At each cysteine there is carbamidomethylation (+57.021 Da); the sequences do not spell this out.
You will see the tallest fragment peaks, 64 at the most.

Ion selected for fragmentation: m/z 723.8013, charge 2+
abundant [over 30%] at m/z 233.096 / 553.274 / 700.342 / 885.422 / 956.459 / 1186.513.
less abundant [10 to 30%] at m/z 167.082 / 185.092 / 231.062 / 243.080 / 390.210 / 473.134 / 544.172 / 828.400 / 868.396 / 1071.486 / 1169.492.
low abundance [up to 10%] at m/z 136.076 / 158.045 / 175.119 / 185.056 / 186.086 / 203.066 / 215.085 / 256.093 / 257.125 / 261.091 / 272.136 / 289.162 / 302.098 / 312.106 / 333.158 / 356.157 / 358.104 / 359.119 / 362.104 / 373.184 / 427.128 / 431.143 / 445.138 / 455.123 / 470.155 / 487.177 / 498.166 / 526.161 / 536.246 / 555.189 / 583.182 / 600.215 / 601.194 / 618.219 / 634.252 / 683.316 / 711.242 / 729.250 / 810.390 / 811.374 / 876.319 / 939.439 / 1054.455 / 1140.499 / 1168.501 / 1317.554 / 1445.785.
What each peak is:
175.119	y1
289.162	y2
390.210	y3
553.274	y4
700.342	y5
828.400	y6
885.422	y7
956.459	y8
1071.486	y9
536.246	y9^2
1186.513	y10
1317.554	y11
261.091	b2
272.136	y2-17
373.184	y3-17
683.316	y5-17
810.390	y6-18
811.374	y6-17
868.396	y7-17
939.439	y8-17
1054.455	y9-17
1168.501	y10-18
1169.492	y10-17
243.080	b2-18
358.104	b3-18
473.134	b4-18
544.172	b5-18
601.194	b6-18
729.250	b7-18
876.319	b8-18
233.096	a2
186.086	internal GQ
203.066	internal N[Deamidated]D-28
231.062	internal N[Deamidated]D
257.125	internal AGQ
302.098	internal N[Deamidated]DA
333.158	internal GQF
359.119	internal N[Deamidated]DAG
362.104	internal MN[Deamidated]D
136.076	Y immonium
ID: EMN[Deamidated]DAGQFYTNR
How sure: secure, 99%
Runners-up: none in contention
Mods: deamidation on N3; Chemical formula: C60H87N17O23S; Calculated mass: 1445.5881 Da; Observed mass: 1445.588 Da

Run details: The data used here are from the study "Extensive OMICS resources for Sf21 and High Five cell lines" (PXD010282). The study covers Spodoptera frugiperda and Trichoplusia ni. Conditions of this sample: strain: High Five; material: cells; extract: tryptic peptides, high pH reversed-phase prefractionated; method: MaxQuant Andromeda peak list, HCD FTMS. The digestion used trypsin. Note that fragments of known charge are reported as if singly charged.